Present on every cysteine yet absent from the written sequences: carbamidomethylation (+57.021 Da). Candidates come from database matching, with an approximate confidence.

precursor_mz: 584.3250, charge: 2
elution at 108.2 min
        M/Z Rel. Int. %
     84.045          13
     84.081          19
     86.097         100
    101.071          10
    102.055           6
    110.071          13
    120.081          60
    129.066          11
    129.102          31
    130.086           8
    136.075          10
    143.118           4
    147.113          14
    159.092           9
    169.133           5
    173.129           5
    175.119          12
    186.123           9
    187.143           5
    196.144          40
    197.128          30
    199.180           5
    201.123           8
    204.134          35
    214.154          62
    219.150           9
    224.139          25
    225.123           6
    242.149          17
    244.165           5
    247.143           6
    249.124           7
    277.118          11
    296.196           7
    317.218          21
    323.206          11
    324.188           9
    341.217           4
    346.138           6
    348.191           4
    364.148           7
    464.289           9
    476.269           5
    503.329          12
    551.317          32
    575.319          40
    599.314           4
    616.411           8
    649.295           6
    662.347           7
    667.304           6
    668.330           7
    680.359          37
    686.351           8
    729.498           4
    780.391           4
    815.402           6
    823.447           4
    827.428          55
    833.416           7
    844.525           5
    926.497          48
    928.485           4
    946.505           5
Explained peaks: 147.113 y1 +K; 204.134 y2 +G; 317.218 y3 +L; 464.289 y4 +F; 551.317 y5 +S; 680.359 y6 +E; 827.428 y7 +F; 926.497 y8 +V; 242.149 b2 +QI; 341.217 b3 +V; 129.102 y1-H2O; 130.086 y1-NH3; 186.123 y2-H2O; 662.347 y6-H2O; 224.139 b2-H2O; 225.123 b2-NH3; 323.206 b3-H2O; 324.188 b3-NH3; 599.314 b5-H2O; 686.351 b6-H2O; 833.416 b7-H2O; 946.505 b8-H2O; 101.071 a1; 214.154 a2; 575.319 prec-H2O²⁺; 219.150 int(VF-CO); 247.143 int(VF); 249.124 int(FE-CO); 277.118 int(FE); 346.138 int(FES-H2O); 348.191 int(SFL); 364.148 int(FES); 84.045 imm E-H2O; 84.081 imm K-NH3; 86.097 imm L/I; 102.055 imm E; 120.081 imm F
Peptide candidates:
- QIVFESFLGK [0.99]
PTMs: none
Formula: C56H86N12O15
Theoretical neutral mass: 1166.6336 Da
Precursor mass error: +1.6 ppm
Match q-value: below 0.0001
From protein: Teichoic acid biosynthesis protein F (BATR1942_15750, A0ABN3ZDI9)
Location: 371-380
Taxon: Bacillus atrophaeus
Order not fixed by the main ion series: Q1-I2

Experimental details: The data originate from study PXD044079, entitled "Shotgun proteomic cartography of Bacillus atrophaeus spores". The sample comes from Bacillus atrophaeus ATCC 9372. Conditions of this sample: strain: ATCC 9372; material: spores; extract: SDS-PAGE single band, trypsin digest. Protease: trypsin. MS instrument: Q Exactive HF.